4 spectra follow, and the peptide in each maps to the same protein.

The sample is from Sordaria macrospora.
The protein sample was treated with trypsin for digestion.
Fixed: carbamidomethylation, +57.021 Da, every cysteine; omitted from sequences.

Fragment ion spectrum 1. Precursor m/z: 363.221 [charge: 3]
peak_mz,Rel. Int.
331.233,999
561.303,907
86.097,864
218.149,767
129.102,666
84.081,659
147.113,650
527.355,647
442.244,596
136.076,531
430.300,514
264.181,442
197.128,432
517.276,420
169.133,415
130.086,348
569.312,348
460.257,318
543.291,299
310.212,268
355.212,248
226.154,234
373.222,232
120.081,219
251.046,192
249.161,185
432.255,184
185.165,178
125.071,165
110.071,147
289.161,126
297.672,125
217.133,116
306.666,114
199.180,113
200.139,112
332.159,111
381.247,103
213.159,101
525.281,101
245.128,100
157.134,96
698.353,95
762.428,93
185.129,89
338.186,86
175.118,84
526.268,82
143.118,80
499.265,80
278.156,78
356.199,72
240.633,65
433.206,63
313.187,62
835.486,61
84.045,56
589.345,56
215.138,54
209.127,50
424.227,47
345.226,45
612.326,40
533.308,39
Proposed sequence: KPFSTPVLAK
Est. probability: 99%
Fragment ions:
  84.081 immonium K-NH3
  86.097 immonium L/I
  120.081 immonium F
  129.102 y1-H2O
  130.086 y1-NH3
  147.113 y1
  157.134 int(LA-CO)
  169.133 int(PV-CO)
  185.129 int(LA)
  185.165 int(VL-CO)
  197.128 int(PV)
  200.139 y2-H2O
  209.127 b2-NH3
  213.159 int(VL)
  217.133 int(PF-CO)
  218.149 y2
  226.154 b2
  245.128 int(PF)
  264.181 y5++
  310.212 int(PVL)
  331.233 y3
  332.159 int(PFS)
  345.226 a3
  355.212 b3-H2O
  356.199 b3-NH3
  373.222 b3
  381.247 int(PVLA)
  430.300 y4
  433.206 int(PFST)
  442.244 b4-H2O
  460.257 b4
  527.355 y5
  533.308 a5
  543.291 b5-H2O
  561.303 b5

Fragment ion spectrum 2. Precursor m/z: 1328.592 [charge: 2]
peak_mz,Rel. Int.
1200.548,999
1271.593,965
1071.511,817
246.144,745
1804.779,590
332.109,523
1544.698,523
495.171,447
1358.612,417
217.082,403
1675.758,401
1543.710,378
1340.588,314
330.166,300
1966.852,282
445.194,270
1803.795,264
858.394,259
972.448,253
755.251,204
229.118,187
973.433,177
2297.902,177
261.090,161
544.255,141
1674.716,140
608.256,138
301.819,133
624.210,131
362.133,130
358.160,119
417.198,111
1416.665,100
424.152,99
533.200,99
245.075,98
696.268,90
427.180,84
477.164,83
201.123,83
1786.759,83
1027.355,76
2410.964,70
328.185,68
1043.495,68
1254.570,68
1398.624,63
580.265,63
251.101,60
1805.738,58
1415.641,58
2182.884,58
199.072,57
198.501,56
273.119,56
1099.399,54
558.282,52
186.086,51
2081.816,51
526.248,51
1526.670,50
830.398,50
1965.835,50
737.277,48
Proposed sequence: SEILDYHNVEASGQMEYSEDIVQ
Est. probability: 95%
Fragment ions:
  186.086 int(GQ)
  199.072 b2-H2O
  217.082 b2
  229.118 y2-NH3
  245.075 int(ED)
  246.144 y2
  251.101 int(YS)
  261.090 int(ME)
  273.119 int(SGQ)
  328.185 int(DIV)
  330.166 b3
  332.109 int(SED)
  358.160 int(EDI)
  424.152 int(MEY)
  445.194 int(SEDI)
  495.171 int(YSED)
  558.282 b5
  830.398 a7
  858.394 b7
  972.448 b8
  1071.511 b9
  1200.548 b10
  1254.570 b11-NH3
  1271.593 b11
  1340.588 b12-H2O
  1358.612 b12
  1398.624 b13-NH3
  1415.641 b13
  1526.670 b14-NH3
  1543.710 b14
  1674.716 b15
  1786.759 b16-NH3
  1803.795 b16
  1966.852 b17
  2182.884 b19

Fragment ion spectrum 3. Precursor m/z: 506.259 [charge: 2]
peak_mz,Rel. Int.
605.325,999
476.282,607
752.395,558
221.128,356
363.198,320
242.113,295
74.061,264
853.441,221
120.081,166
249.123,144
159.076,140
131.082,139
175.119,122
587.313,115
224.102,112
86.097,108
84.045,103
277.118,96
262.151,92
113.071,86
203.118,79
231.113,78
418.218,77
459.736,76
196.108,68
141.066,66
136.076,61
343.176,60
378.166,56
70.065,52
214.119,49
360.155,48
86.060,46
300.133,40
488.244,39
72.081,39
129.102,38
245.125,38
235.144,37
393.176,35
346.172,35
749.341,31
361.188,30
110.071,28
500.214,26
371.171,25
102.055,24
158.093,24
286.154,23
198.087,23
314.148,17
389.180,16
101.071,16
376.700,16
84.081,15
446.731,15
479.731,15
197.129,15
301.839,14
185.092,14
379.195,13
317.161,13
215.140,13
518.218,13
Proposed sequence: GTTFEITSR
Est. probability: 99%
Fragment ions:
  74.061 immonium T
  84.045 immonium E-H2O
  86.097 immonium L/I
  102.055 immonium E
  120.081 immonium F
  131.082 a2
  141.066 b2-H2O
  158.093 y1-NH3
  159.076 b2
  175.119 y1
  197.129 int(IT-H2O)
  215.140 int(IT)
  221.128 int(TF-CO)
  231.113 int(TF-H2O)
  242.113 b3-H2O
  245.125 y2-NH3
  249.123 int(TF)
  262.151 y2
  277.118 int(FE)
  346.172 y3-NH3
  360.155 int(TFE-H2O)
  363.198 y3
  376.700 y6++
  378.166 int(TFE)
  389.180 b4-H2O
  418.218 y7-H2O++
  476.282 y4
  587.313 y5-H2O
  605.325 y5
  752.395 y6
  853.441 y7

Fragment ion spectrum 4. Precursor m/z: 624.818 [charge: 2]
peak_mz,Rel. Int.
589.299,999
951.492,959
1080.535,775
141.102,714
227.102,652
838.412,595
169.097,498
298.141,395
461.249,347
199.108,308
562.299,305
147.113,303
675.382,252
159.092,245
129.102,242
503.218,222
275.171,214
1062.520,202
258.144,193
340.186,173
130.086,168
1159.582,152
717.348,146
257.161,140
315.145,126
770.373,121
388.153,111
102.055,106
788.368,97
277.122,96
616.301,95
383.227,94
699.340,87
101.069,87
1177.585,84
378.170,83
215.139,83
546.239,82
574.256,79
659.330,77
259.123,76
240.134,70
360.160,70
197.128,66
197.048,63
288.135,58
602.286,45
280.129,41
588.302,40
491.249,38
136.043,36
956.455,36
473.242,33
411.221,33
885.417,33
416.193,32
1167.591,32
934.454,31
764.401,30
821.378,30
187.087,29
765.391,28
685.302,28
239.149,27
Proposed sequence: APEIM[Dioxidation]LTWQK
Est. probability: 90%
Fragment ions:
  101.069 immonium Q
  102.055 immonium E
  129.102 y1-H2O
  130.086 y1-NH3
  141.102 a2
  147.113 y1
  159.092 immonium W
  169.097 b2
  197.128 int(LT-H2O)
  199.108 int(PE-CO)
  215.139 int(LT)
  227.102 int(PE)
  257.161 y2-H2O
  258.144 y2-NH3
  275.171 y2
  277.122 int(IM[Dioxidation])
  280.129 b3-H2O
  288.135 int(TW)
  298.141 b3
  315.145 int(WQ)
  340.186 int(PEI)
  360.160 int(M[Dioxidation]LT-H2O)
  378.170 int(M[Dioxidation]LT)
  383.227 a4
  411.221 b4
  416.193 int(TWQ)
  461.249 y3
  491.249 int(IM[Dioxidation]LT)
  503.218 int(PEIM[Dioxidation])
  562.299 y4
  574.256 b5
  589.299 y9++
  616.301 p-NH3++
  675.382 y5
  717.348 int(PEIM[Dioxidation]LT)
  770.373 b7-H2O
  821.378 y6-NH3
  838.412 y6
  934.454 y7-NH3
  951.492 y7
  956.455 b8-H2O
  1062.520 y8-H2O
  1080.535 y8
  1159.582 y9-H2O
  1177.585 y9

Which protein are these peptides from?
Mitogen-activated protein kinase (SMACR_09127, A0A8S8ZEY7).

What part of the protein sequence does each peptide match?
GTTFEITSR (11-19), KPFSTPVLAK (53-62), APEIMLTWQK (181-190), SEILDYHNVEASGQMEYSEDIVQ (335-357).

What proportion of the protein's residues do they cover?
They account for 52 of the protein's 357 residues (15%).